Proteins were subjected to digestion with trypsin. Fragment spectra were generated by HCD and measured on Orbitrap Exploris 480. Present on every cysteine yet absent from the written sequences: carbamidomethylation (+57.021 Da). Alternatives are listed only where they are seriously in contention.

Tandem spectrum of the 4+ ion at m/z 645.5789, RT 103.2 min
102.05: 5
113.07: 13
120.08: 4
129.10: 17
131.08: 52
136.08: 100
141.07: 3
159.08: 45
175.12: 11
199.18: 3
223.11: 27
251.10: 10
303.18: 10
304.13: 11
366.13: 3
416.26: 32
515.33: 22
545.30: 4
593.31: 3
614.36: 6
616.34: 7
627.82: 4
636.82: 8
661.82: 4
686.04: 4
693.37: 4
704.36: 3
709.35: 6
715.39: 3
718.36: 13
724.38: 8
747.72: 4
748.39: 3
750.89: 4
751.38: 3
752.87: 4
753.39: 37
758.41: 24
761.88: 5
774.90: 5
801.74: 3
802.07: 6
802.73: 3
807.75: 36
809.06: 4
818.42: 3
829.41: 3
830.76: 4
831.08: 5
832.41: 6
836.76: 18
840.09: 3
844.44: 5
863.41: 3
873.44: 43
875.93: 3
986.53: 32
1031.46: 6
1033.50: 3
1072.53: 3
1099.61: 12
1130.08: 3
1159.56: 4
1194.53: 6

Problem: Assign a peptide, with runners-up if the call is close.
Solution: ASYSDLIRDESDKLIDNEVIQR (99%)

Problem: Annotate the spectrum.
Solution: {"102.05": "imm(E)", "131.08": "a(2)", "136.08": "imm(Y)", "141.07": "b(2)-H2O", "159.08": "b(2)", "175.12": "y(1)", "223.11": "internal SY-CO", "251.10": "internal SY", "303.18": "y(2)", "304.13": "b(3)-H2O", "366.13": "internal YSD", "416.26": "y(3)", "515.33": "y(4)", "614.36": "y(10)++", "627.82": "y(21)++++", "686.04": "y(17)+++", "715.39": "y(12)++", "724.38": "y(18)+++", "753.39": "y(19)+++", "758.41": "y(6)", "807.75": "y(20)+++", "836.76": "y(21)+++", "873.44": "y(7)", "986.53": "y(8)", "1099.61": "y(9)"}